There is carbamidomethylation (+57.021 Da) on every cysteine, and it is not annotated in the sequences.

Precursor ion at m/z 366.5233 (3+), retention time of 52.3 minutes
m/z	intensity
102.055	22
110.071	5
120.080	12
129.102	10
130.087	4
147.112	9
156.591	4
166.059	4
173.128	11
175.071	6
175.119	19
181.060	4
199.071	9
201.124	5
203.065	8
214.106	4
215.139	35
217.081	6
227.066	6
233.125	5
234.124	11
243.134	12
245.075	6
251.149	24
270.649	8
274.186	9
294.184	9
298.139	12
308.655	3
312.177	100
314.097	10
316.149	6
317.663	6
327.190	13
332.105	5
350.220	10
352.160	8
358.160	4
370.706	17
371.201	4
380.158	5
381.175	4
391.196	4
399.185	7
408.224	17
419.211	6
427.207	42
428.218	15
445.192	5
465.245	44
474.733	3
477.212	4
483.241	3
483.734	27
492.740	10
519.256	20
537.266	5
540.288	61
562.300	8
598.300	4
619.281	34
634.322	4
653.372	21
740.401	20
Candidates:
#1 LEN[+0.9840]SLLDHR, 99%
Share of listed intensity explained: 61% | Cleavages seen: 8 of 8 | Protein match: Carbonic anhydrase 6 (CA6, P23280) | Taxon: Homo sapiens
Interpreted peaks: 312.177 is y2, 540.288 is y4, 427.207 is y3, 215.139 is a2, 483.734 is y8-H2O 2+, 102.055 is imm E, 653.372 is y5, 740.401 is y6, 175.119 is y1, 370.706 is y6 2+, 428.218 is y7 2+, 327.190 is y5 2+, 243.134 is b2, 298.139 is int(N[+0.9840]SL-H2O), 173.128 is int(SL-CO), 492.740 is y8 2+, 203.065 is int(N[+0.9840]S), 270.649 is y4 2+, 316.149 is int(N[+0.9840]SL), 175.071 is int(N[+0.9840]S-CO), 419.211 is y7-H2O 2+, 227.066 is int(EN[+0.9840]-H2O), 245.075 is int(EN[+0.9840]), 217.081 is int(EN[+0.9840]-CO), 110.071 is imm H, 445.192 is b4, 201.124 is int(SL), 214.106 is y3 2+, 156.591 is y2 2+, 358.160 is b3

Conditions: organism=Homo sapiens. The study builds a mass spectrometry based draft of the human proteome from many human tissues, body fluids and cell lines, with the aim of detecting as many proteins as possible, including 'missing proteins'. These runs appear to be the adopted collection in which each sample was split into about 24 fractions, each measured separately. The digestion used trypsin. MS/MS fragmentation: HCD.